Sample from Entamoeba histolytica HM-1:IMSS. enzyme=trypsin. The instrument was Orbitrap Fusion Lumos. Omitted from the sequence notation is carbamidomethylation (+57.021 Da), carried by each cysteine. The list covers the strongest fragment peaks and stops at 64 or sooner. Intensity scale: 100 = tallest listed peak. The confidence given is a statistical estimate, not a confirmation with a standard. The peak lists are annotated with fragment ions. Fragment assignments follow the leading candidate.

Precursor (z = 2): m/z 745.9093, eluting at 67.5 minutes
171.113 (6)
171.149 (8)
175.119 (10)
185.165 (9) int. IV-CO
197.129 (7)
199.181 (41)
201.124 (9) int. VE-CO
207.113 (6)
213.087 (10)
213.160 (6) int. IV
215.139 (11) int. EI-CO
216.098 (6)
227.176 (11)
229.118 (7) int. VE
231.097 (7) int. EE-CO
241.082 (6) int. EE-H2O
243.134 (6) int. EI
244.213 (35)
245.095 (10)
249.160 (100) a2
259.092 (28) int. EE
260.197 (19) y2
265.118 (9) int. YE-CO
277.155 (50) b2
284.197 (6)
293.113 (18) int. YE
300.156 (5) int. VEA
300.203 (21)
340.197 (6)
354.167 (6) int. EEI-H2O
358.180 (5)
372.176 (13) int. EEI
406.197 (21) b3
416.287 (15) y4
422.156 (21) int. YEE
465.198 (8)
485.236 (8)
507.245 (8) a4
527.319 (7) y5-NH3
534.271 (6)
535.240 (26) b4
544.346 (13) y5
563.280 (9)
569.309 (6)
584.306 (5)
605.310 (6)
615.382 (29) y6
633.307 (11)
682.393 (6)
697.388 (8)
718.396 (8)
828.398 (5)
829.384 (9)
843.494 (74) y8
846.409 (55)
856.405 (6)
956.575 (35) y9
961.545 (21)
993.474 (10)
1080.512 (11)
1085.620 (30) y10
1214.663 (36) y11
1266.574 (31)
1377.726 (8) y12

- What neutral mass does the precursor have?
  1489.804 Da, found by subtracting 1.00728 from the m/z and multiplying the difference by 2.

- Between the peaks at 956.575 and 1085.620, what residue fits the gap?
  Gap of 129.045 observed, consistent with residue mass 129.043 for glutamate (E).

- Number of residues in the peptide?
  A total of 13 residues.

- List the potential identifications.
  LYEEIVEAQGVLK
Confidence in the match: almost certain, 99%
Probably mixed in: LIGESFPWTNNSK [z=2] - 227.18 -> b2; 284.20 -> b3; 563.28 -> y5; 846.41 -> y7; 993.47 -> y8; 1080.51 -> y9; 1266.57 -> y11